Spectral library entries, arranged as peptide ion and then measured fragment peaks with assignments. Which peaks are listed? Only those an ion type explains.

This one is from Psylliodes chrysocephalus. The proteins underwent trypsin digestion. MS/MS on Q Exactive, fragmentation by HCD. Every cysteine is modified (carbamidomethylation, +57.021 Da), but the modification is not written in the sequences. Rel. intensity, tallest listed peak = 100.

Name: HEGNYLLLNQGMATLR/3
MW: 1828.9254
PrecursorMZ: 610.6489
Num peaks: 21
136.076 31 imm. Y
175.119 24 y1
267.108 19 b2
286.175 11 int(ATL)
357.664 20 b6^2
379.700 12 y7-18^2
389.254 16 y3
438.174 22 b4
460.288 41 y4
591.330 28 y5
601.236 86 b5
648.349 100 y6
686.327 18 a6
714.320 91 b6
776.409 40 y7
799.411 14 a7
827.405 89 b7
873.426 28 y8-17
890.451 71 y8
986.513 15 y9-17
1003.536 25 y9
Probability correct: 0.99

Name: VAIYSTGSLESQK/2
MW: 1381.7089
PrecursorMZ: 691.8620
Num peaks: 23
129.102 22 y1-18
130.087 11 y1-17
136.076 53 imm. Y
143.118 30 a2
147.113 25 y1
171.113 83 b2
249.160 31 int(IY-28)
251.104 7 int(YS)
277.155 19 int(IY)
284.197 57 b3
362.203 28 y3
366.181 7 y7-17^2
416.216 7 y8-18^2
491.245 13 y4
604.328 8 y5
748.384 35 y7
849.430 42 y8
918.459 8 y9-18
919.461 8 y9-18 13C
936.463 100 y9
1099.526 91 y10
1212.615 19 y11
1283.659 6 y12
Probability correct: 0.99

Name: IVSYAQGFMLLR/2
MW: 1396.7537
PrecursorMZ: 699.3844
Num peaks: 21
136.076 12 imm. Y
175.119 15 y1
185.165 96 a2
213.160 49 b2
257.124 11 int(AQG)
271.176 5 y2-17
282.180 16 b3-18
288.204 8 y2
300.193 18 b3
322.140 10 int(SYA)
401.290 7 y3
421.209 4 int(VSYA)
445.245 5 b4-18
532.327 8 y4
679.396 9 y5
736.417 47 y6
847.448 7 y7-17
864.474 38 y7
935.513 47 y8
1098.575 22 y9
1185.608 100 y10
Probability correct: 0.99

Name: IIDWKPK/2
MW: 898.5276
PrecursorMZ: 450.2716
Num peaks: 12
70.066 11 imm. P
84.081 18 imm. K-17
86.097 100 imm. L/I
129.102 32 y1-18
130.087 5 y1-17
147.113 12 y1
199.180 51 a2
227.175 10 b2
244.165 8 y2
558.337 5 y4
673.367 18 y5
786.446 5 y6
Probability correct: 0.85

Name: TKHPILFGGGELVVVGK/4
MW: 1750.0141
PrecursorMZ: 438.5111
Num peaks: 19
129.102 47 y1-18
130.087 22 y1-17
147.113 34 y1
152.107 11 y3^2
186.123 25 y2-18
204.134 100 y2
230.150 10 b2
303.202 73 y3
402.271 100 y4
429.260 25 y9^2
476.270 14 b9^2
501.339 57 y5
504.787 22 b10^2
569.306 72 b11^2
577.348 6 b5
614.426 13 y6
625.849 22 b12^2
1008.551 12 b10
1137.604 25 b11
Probability correct: 0.99

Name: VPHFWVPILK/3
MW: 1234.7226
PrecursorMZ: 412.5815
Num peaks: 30
86.097 59 imm. L/I
110.072 17 imm. H
120.081 51 imm. F
129.102 62 y1-18
130.087 15 y1-17
147.113 38 y1
159.092 23 imm. W
183.149 35 int(PI-28)
197.129 25 b2
207.124 7 int(PH-28)
211.144 43 int(PI)
235.119 68 int(PH)
235.670 50 y4^2
242.186 4 y2-18
260.197 62 y2
285.135 13 int(HF)
324.229 15 int(PIL)
334.172 14 b5^2
373.280 14 y3
382.189 12 int(PHF)
470.334 100 y4
471.212 7 int(HFW)
481.258 10 b4
520.309 20 y8^2
568.269 18 int(PHFW)
568.835 19 y9^2
667.334 37 b5
755.484 9 y6
766.406 4 b6
902.552 20 y7
Probability correct: 0.99